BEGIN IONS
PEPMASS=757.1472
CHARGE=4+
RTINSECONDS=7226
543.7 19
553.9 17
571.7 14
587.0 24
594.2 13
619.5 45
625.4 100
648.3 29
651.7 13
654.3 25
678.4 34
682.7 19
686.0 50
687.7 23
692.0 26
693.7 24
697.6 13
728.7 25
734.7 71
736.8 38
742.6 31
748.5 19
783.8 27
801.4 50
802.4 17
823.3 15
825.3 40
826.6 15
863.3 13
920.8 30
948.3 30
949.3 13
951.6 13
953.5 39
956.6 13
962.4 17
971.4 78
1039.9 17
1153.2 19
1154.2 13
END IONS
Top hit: [TMT6plex]-ISELEFHTDK[TMT6plex]VDSIQFSNTSNR (almost certain)
Modifications: a TMT 6/10/11-plex tag on the N-terminus and a TMT 6/10/11-plex tag on K10; Precursor mass error: +1.3 ppm; Intensity explained: 45%; Bond coverage: 9 of 21; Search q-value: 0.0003; Source protein: PH-interacting protein (PHIP, Q8WWQ0); Location: 358-379; Organism: Homo sapiens; Measured neutral mass: 3024.560 Da
Identified fragments: 625.4 b12+++ | 654.3 b4-H2O or b13+++ | 678.4 y6 | 692.0 b14+++ | 734.7 b15+++ | 742.6 y17+++ | 801.4 b5 | 802.4 b5 M+1 | 823.3 y19+++ | 825.3 y7 | 863.3 y13++ | 920.8 y14++ | 953.5 y8 | 1039.9 y16++

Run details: The analysed material came from Homo sapiens. The sample: run type: fraction series; material: hiPSC-derived pancreatic endocrine cells and adult pancreatic islets (mixed in TMT pool); extract: basic pH reversed-phase peptide fraction. For digestion, trypsin was used. Spectra were recorded on Orbitrap Fusion using CID fragmentation. Expect fragment mass errors of up to 0.5 m/z.